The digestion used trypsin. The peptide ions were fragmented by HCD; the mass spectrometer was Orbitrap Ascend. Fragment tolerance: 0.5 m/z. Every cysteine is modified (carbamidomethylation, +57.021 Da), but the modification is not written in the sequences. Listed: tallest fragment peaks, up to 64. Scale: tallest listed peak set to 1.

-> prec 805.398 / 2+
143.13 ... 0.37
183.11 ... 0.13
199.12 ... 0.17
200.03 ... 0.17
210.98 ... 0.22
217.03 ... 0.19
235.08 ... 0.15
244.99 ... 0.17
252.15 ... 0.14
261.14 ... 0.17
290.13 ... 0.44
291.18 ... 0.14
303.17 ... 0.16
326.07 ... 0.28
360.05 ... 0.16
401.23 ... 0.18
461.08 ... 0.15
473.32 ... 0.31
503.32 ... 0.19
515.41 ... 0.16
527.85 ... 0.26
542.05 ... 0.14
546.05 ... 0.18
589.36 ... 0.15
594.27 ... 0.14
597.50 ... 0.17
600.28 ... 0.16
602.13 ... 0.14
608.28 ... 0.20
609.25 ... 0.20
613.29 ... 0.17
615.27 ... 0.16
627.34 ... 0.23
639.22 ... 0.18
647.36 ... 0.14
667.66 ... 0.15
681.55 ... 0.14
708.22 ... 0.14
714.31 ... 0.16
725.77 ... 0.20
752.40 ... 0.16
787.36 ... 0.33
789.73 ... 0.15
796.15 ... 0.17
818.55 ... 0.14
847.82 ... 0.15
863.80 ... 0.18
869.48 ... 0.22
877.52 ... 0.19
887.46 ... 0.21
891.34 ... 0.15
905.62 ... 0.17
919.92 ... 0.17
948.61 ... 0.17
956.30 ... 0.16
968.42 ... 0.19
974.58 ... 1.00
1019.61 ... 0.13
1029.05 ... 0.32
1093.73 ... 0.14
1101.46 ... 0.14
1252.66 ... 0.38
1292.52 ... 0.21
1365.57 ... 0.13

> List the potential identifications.
- FPIDYPYSPPTFR(+10.01) (99%)

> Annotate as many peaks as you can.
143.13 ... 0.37 n/a
183.11 ... 0.13 n/a
199.12 ... 0.17 n/a
200.03 ... 0.17 n/a
210.98 ... 0.22 n/a
217.03 ... 0.19 n/a
235.08 ... 0.15 n/a
244.99 ... 0.17 n/a
252.15 ... 0.14 n/a
261.14 ... 0.17 n/a
290.13 ... 0.44 n/a
291.18 ... 0.14 n/a
303.17 ... 0.16 n/a
326.07 ... 0.28 n/a
360.05 ... 0.16 n/a
401.23 ... 0.18 n/a
461.08 ... 0.15 n/a
473.32 ... 0.31 b4
503.32 ... 0.19 n/a
515.41 ... 0.16 n/a
527.85 ... 0.26 n/a
542.05 ... 0.14 n/a
546.05 ... 0.18 n/a
589.36 ... 0.15 n/a
594.27 ... 0.14 n/a
597.50 ... 0.17 n/a
600.28 ... 0.16 n/a
602.13 ... 0.14 n/a
608.28 ... 0.20 a5
609.25 ... 0.20 n/a
613.29 ... 0.17 n/a
615.27 ... 0.16 n/a
627.34 ... 0.23 y5
639.22 ... 0.18 n/a
647.36 ... 0.14 n/a
667.66 ... 0.15 n/a
681.55 ... 0.14 n/a
708.22 ... 0.14 n/a
714.31 ... 0.16 y6
725.77 ... 0.20 n/a
752.40 ... 0.16 n/a
787.36 ... 0.33 n/a
789.73 ... 0.15 n/a
796.15 ... 0.17 n/a
818.55 ... 0.14 n/a
847.82 ... 0.15 n/a
863.80 ... 0.18 n/a
869.48 ... 0.22 n/a
877.52 ... 0.19 y7
887.46 ... 0.21 n/a
891.34 ... 0.15 n/a
905.62 ... 0.17 n/a
919.92 ... 0.17 n/a
948.61 ... 0.17 n/a
956.30 ... 0.16 n/a
968.42 ... 0.19 n/a
974.58 ... 1.00 y8
1019.61 ... 0.13 n/a
1029.05 ... 0.32 n/a
1093.73 ... 0.14 n/a
1101.46 ... 0.14 n/a
1252.66 ... 0.38 y10
1292.52 ... 0.21 n/a
1365.57 ... 0.13 n/a

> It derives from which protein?
Ubiquitin-conjugating enzyme E2 R2 (UBE2R2, Q712K3), residues 64 to 76.

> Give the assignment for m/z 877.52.
m/z 877.52 is labelled y7, which refers to the last 7 residues (YSPPTFR), charge 1+.

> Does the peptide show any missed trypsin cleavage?
Missed sites: 0.

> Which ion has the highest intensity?
Ion y8 is the peak at m/z 974.58: the last 8 residues (PYSPPTFR), charge 1+.